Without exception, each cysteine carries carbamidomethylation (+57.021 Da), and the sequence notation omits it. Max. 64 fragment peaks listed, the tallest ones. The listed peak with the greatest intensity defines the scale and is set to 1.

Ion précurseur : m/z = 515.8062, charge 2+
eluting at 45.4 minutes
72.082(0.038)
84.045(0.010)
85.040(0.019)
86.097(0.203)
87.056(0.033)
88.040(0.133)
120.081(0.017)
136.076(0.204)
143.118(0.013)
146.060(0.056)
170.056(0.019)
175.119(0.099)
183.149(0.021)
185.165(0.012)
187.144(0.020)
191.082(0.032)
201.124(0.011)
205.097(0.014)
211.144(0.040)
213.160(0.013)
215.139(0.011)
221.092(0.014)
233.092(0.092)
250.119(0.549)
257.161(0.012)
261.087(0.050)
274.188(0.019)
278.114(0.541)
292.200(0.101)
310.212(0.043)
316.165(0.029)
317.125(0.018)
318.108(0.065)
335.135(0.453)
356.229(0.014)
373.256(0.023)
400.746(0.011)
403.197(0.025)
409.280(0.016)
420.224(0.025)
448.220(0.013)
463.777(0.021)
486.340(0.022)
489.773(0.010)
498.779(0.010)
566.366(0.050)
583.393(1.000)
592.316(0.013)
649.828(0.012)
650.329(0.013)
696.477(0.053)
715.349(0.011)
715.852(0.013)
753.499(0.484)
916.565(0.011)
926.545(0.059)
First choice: NYGIPLVVR
Assignment confidence: 99%
Monoisotopic mass: 1029.5971 Da; Mass error: +0.7 ppm; Share of listed intensity explained: 86%; Source protein: aspartate kinase (lysC, P74569); Residues: 223-231; Taxon: Synechocystis sp.; Neutral mass: 1029.598 Da
Fragment annotation:
V immonium	72.082
L/I immonium	86.097
a1	87.056
Y immonium	136.076
y1	175.119
IP-CO internal	183.149
LV-CO internal	185.165
IP internal	211.144
LV internal	213.160
YG internal	221.092
a2	250.119
y2-NH3	257.161
b2-NH3	261.087
y2	274.188
b2	278.114
y5^2	292.200
PLV internal	310.212
b3-H2O	317.125
b3-NH3	318.108
b3	335.135
y3-NH3	356.229
y3	373.256
PLVV internal	409.280
a4	420.224
b4	448.220
y4	486.340
y5-NH3	566.366
y5	583.393
y6	696.477
y7	753.499
y8	916.565

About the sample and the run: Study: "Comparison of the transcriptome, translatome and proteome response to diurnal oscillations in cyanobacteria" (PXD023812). Sample: Synechocystis sp. PCC 6803 substr. GT-I. Recorded for this sample: strain: PCC 6803 substrain GT-I; material: cells; medium: BG-11; setting: turbidostat photobioreactor, artificial day-night light regime, 7% CO2. Digest: trypsin. Fragmentation was carried out by HCD, with Q Exactive HF as the instrument.